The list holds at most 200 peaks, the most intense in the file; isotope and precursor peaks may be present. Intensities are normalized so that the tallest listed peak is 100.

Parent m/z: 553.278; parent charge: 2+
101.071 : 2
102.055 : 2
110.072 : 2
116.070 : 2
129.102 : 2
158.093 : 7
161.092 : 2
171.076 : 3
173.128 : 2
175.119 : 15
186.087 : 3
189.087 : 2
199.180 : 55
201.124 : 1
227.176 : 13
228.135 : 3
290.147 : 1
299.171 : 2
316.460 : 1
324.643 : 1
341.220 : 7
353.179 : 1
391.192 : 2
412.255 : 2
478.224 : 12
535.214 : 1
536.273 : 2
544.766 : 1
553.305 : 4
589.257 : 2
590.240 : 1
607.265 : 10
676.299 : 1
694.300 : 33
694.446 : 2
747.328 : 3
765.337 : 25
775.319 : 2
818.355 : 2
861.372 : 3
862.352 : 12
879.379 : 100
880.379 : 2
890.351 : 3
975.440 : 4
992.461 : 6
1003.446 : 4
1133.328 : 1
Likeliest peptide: LINASESTDR
P(correct): 99%
Other candidates: nothing close
Molecular formula: C44H76N14O19
Matched intensity: 90%
Bond coverage: 9 of 9
Protein match: D-lactate dehydrogenase [cytochrome] 1, mitochondrial (DLD1, P32891)
Protein positions: 371-380
Neutral mass: 1104.541 Da
Matched peaks:
m/z 175.12: y1+
m/z 290.15: y2+
m/z 391.19: y3+
m/z 478.22: y4+
m/z 607.27: y5+
m/z 694.30: y6+
m/z 765.34: y7+
m/z 879.38: y8+
m/z 992.46: y9+
m/z 227.18: b2+
m/z 341.22: b3+
m/z 412.26: b4+
m/z 158.09: y1-NH3+
m/z 589.26: y5-H2O+
m/z 590.24: y5-NH3+
m/z 747.33: y7-H2O+
m/z 861.37: y8-H2O+
m/z 862.35: y8-NH3+
m/z 975.44: y9-NH3+
m/z 199.18: a2+
m/z 544.77: precursor-NH3++
m/z 161.09: int(ST-CO)
m/z 171.08: int(ST-H2O)
m/z 186.09: int(NA)
m/z 189.09: int(ST)
m/z 228.14: int(IN)
m/z 299.17: int(INA)
m/z 102.06: E immonium
m/z 880.38: y8+ 13C

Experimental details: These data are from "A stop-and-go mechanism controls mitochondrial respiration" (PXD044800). Derived from Saccharomyces cerevisiae. Experimental condition: material: mitochondria. The peptides come from proteins digested with trypsin. Acquisition instrument: Orbitrap Exploris 480.